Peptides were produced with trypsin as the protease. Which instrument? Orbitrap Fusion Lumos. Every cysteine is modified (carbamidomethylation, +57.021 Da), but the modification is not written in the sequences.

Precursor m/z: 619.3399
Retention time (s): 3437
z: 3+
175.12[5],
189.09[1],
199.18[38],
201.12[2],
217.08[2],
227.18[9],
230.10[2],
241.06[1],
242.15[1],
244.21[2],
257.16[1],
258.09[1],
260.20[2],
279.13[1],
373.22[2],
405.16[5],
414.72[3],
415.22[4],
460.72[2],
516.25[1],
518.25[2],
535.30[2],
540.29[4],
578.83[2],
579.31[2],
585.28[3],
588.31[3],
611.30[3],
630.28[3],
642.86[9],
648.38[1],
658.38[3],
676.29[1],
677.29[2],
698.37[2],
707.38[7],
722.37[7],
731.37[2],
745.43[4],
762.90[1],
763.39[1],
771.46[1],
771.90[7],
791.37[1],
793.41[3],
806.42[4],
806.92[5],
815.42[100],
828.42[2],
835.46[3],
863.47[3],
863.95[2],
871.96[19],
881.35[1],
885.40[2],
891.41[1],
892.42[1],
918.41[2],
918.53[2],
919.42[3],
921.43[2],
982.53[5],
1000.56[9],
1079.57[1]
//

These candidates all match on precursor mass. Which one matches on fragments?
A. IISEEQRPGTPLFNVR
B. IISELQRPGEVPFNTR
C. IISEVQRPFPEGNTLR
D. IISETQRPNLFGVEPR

A
Count the b and y ions that match: 13 for A, 6 for B, 6 for C and 6 for D.

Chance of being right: 99%
Annotation: 175.12 = y1, 535.30 = y4, 648.38 = y5, 745.43 = y6, 373.22 = y6++, 1000.56 = y9, 578.83 = y10++, 642.86 = y11++, 707.38 = y12++, 771.90 = y13++, 815.42 = y14++, 871.96 = y15++, 227.18 = b2, 257.16 = y2-NH3, 698.37 = y12-H2O++, 762.90 = y13-H2O++, 763.39 = y13-NH3++, 806.42 = y14-H2O++, 199.18 = a2, 189.09 = internal SE-CO, 201.12 = internal IS, 217.08 = internal SE, 806.92 = y14-H2O++ 13C